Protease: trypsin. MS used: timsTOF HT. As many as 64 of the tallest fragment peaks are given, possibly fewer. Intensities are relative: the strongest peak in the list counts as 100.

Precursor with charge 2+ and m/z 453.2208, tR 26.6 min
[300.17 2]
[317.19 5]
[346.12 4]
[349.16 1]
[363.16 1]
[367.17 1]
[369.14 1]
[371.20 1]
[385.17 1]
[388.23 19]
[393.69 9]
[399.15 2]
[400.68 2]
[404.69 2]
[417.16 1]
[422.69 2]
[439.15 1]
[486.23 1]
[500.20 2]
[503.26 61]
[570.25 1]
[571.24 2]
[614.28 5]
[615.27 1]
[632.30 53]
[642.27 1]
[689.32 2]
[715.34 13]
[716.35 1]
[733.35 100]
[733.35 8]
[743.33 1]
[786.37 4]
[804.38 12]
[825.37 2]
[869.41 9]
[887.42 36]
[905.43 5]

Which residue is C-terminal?
R, that is, arginine.

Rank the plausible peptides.
TATEDAAAR
Chance of being right: 99%
Close rivals: nothing close

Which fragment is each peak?
733.35 is y7, 503.26 is y5, 632.30 is y6, 388.23 is y4, 715.34 is y7-H2O, 804.38 is y8, 393.69 is y8-H2O^2, 905.43 is parent, 614.28 is y6-H2O, 317.19 is y3, 346.12 is internal TED, 786.37 is y8-H2O, 300.17 is y3-NH3, 571.24 is b6-H2O, 500.20 is b5-H2O, 615.27 is y6-NH3, 486.23 is y5-NH3, 385.17 is b4-H2O, 642.27 is b7-H2O, 371.20 is y4-NH3, 417.16 is internal ATED

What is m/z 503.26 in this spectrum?
What appears at m/z 503.26 is y5, namely the last 5 residues (DAAAR), charge 1+.

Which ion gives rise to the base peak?
The ion observed at m/z 733.35 is y7. It represents the last 7 residues (TEDAAAR), charge 1+.

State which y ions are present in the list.
y3, y4, y5, y6, y7 and y8.

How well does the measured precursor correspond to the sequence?
Calculation gives m/z 453.2198, hence an error of +2.2 ppm.